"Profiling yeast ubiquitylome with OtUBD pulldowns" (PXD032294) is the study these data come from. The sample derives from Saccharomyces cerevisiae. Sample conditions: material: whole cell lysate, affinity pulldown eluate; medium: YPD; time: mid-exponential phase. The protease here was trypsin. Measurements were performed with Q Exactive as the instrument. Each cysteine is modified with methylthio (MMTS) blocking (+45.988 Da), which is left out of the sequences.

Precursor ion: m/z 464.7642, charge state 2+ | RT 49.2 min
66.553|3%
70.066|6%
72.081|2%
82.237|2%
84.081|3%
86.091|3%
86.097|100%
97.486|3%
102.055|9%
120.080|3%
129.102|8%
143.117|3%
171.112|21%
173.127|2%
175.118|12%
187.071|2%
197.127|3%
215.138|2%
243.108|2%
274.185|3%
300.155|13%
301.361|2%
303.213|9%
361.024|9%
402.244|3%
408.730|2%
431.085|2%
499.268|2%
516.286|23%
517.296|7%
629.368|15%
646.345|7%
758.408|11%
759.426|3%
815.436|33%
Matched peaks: {"175.118": "y1 +R", "274.185": "y2 +V", "402.244": "y3 +Q", "516.286": "y4 +N", "629.368": "y5 +I", "758.408": "y6 +E", "815.436": "y7 +G", "171.112": "b2 +LG", "300.155": "b3 +E", "499.268": "y4-NH3", "143.117": "a2", "187.071": "int(GE)", "243.108": "int(NQ)", "72.081": "imm(V)", "86.097": "imm(L/I)", "102.055": "imm(E)"}
Ranked matches: {"LGEINQVR": "99%"}
Formula: C39H69N13O13
Calculated mass: 927.5138 Da
Error: +0.1 ppm
Share of listed intensity explained: 76%
Protein's organism: Saccharomyces cerevisiae
Precursor neutral mass: 927.514 Da